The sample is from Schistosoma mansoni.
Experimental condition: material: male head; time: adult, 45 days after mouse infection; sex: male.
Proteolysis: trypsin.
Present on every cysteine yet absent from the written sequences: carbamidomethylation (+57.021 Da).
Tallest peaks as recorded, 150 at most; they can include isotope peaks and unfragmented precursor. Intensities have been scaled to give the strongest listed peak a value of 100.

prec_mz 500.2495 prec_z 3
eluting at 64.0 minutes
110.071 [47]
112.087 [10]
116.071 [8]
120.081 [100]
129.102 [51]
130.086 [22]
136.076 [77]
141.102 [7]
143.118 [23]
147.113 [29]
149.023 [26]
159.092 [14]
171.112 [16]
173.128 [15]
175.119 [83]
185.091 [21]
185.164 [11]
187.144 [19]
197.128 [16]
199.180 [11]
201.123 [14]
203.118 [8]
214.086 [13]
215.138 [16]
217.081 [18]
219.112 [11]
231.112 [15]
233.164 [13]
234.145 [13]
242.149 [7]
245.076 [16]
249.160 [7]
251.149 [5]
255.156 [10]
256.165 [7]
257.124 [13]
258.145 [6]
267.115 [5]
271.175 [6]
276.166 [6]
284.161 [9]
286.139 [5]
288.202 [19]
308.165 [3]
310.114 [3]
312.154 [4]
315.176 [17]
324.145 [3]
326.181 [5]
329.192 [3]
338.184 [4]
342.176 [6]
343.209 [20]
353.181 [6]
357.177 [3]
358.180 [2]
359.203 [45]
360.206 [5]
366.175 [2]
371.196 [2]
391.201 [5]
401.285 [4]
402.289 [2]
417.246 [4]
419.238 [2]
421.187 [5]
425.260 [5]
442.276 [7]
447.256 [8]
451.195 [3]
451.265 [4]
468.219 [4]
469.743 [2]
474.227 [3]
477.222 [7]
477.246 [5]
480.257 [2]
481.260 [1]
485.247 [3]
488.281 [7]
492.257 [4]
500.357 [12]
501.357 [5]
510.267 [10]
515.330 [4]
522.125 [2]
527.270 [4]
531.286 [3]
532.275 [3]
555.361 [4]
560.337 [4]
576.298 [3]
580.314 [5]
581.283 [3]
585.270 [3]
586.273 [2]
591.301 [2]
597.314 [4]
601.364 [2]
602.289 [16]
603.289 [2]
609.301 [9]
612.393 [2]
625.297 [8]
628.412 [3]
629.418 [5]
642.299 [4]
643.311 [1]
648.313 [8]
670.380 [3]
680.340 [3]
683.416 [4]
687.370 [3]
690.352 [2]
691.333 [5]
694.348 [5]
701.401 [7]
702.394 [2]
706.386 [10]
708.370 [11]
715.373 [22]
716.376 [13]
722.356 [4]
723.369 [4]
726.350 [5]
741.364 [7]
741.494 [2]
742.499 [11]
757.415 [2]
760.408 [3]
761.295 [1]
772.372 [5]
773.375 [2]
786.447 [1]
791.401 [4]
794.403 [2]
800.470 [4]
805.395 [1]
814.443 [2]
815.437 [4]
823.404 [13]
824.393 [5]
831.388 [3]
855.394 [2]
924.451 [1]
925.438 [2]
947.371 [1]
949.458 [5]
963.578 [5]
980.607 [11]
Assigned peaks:
- y1, 175.119
- y2, 276.166
- y4, 510.267
- y5, 625.297
- b4, 485.247
- y3-H2O++, 203.118
- y4-H2O, 492.257
- b2-H2O++, 120.081
- b4-NH3, 468.219
- b5-H2O, 580.314
- a3, 343.209
- immonium R-NH3, 112.087
Candidates:
* KQNNLEFDSFTR | 0.90
Elemental formula: C65H99N19O22
Species: Schistosoma mansoni
Neutral mass: 1497.727 Da